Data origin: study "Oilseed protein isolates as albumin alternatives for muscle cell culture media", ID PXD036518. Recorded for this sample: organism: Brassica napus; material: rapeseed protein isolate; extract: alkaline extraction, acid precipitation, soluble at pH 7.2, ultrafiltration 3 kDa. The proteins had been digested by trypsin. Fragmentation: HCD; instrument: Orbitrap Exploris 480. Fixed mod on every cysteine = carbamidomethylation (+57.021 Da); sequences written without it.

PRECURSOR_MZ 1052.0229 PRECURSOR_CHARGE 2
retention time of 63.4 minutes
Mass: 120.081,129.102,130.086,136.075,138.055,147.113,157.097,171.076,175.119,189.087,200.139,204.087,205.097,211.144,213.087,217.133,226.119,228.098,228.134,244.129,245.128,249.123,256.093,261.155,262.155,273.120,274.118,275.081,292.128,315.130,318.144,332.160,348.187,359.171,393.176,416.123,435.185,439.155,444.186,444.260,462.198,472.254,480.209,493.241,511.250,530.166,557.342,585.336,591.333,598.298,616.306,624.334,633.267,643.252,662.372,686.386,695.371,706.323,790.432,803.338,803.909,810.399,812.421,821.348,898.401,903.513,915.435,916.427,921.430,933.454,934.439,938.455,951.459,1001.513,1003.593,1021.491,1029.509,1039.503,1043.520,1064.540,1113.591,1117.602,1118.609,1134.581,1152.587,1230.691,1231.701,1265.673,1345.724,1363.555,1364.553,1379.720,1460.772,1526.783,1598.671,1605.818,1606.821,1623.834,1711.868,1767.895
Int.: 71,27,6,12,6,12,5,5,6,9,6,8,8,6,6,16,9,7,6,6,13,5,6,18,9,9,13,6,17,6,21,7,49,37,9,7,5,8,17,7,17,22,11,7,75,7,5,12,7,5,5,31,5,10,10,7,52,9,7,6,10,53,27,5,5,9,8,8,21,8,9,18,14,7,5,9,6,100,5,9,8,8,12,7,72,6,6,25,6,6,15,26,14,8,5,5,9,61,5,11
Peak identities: {"y1 +K": 147.113, "y2 +N": 261.155, "y3 +S": 348.187, "y4 +Y": 511.250, "y5 +I": 624.334, "y6 +A": 695.371, "y7 +D": 810.399, "y8 +Q": 938.455, "y9 +T": 1039.503, "y10 +L": 1152.587, "y11 +L": 1265.673, "y12 +N": 1379.720, "y13 +F": 1526.783, "y14 +P": 1623.834, "y14 2+": 812.421, "y16 +GS": 1767.895, "b2 +ST": 189.087, "b4 +FG": 393.176, "b5 +S": 480.209, "b9": 951.459, "b10 +L": 1064.540, "y1-H2O": 129.102, "y1-NH3": 130.086, "y2-NH3": 244.129, "y4-H2O": 493.241, "y8-NH3": 921.430, "y9-H2O": 1021.491, "y10-H2O": 1134.581, "y14-H2O": 1605.818, "y14-NH3": 1606.821, "y14-NH3 2+": 803.909, "b2-H2O": 171.076, "b3-H2O": 318.144, "b5-H2O": 462.198, "b7-H2O": 706.323, "b8-NH3": 821.348, "int NL-CO": 200.139, "int FG": 205.097, "int PF-CO": 217.133, "int NL": 228.134, "int PF": 245.128, "int TF": 249.123, "int FGS-H2O": 274.118, "int FGS": 292.128, "int QDA": 315.130, "int SPF": 332.160, "int PFN": 359.171, "int PFNL": 472.254, "int PFNLL": 585.336, "int PFNLLT": 686.386, "imm F": 120.081, "imm Y": 136.075}
Suggested sequence: STFGSPFNLLTQDAIYSNK (confidence 0.99)
Elemental formula: C95H143N23O31 | Monoisotopic mass: 2102.0320 Da | Matched intensity: 76% | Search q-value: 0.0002 | Species: Brassica napus | Residues the ladder does not order: S1-T2